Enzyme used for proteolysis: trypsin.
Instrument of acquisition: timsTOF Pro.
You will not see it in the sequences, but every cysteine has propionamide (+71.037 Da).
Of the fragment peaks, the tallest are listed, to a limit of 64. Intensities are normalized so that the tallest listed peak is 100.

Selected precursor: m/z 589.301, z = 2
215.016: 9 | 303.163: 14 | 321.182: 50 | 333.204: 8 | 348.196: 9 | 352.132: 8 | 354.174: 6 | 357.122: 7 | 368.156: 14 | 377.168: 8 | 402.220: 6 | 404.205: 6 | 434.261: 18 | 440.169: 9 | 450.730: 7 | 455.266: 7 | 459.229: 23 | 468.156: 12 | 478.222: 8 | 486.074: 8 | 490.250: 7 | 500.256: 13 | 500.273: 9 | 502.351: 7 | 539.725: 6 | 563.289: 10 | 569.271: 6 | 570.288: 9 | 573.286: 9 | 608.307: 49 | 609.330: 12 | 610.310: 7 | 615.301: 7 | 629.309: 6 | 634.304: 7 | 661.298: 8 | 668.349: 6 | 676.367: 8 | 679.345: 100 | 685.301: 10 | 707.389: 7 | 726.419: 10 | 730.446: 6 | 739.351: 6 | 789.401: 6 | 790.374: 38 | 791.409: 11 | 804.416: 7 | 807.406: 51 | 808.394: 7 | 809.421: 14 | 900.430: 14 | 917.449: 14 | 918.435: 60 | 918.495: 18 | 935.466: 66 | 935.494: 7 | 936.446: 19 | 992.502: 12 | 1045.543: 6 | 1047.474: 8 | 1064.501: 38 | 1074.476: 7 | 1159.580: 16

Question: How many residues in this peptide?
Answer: The peptide has 10 residues.

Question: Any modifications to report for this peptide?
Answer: Modifications to report: none.

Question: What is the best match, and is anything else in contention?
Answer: LEQQACLSSK (confidence 0.99)

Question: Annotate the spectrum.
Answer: {"434.261": "y4", "608.307": "y5 +C", "679.345": "y6 +A", "807.406": "y7 +Q", "404.205": "y7 2+", "935.466": "y8 +Q", "1064.501": "y9 +E", "570.288": "b5", "303.163": "y3-H2O", "790.374": "y7-NH3", "917.449": "y8-H2O", "918.435": "y8-NH3", "459.229": "y8-H2O 2+", "1047.474": "y9-NH3"}

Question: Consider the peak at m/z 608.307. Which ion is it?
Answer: The peak at m/z 608.307 is the ion y5, which here means the last 5 residues (CLSSK), charge 1+.